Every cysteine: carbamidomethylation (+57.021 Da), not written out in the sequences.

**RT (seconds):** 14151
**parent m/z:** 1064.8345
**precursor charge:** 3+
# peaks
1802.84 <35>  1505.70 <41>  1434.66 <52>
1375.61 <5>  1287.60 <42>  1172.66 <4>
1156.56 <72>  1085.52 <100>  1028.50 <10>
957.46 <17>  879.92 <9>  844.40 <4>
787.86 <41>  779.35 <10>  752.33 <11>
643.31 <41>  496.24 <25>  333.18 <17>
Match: LSAGREQMNEQMQALAFMAGANSIFYGEK
Chance of being right: 90%
Calculated monoisotopic mass: 3191.4838 Da; Explained intensity: 93%; Cleavages seen: 13 of 28; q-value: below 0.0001; Species: Pseudomonas putida; Observed mass: 3191.482 Da
Ions assigned: 333.18 = y(3); 496.24 = y(4); 643.31 = y(5); 752.33 = b(13)^2+; 779.35 = b(14)-17^2+; 787.86 = b(14)^2+; 844.40 = b(15)^2+; 879.92 = b(16)^2+; 957.46 = y(8); 1028.50 = y(9); 1085.52 = y(10); 1156.56 = y(11); 1287.60 = y(12); 1375.61 = b(12); 1434.66 = y(13); 1505.70 = y(14)

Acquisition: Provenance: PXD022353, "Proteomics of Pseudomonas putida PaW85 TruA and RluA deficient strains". Organism(s): Pseudomonas putida KT2440. Proteolytic enzyme: trypsin. What were the spectra measured on? LTQ Orbitrap XL.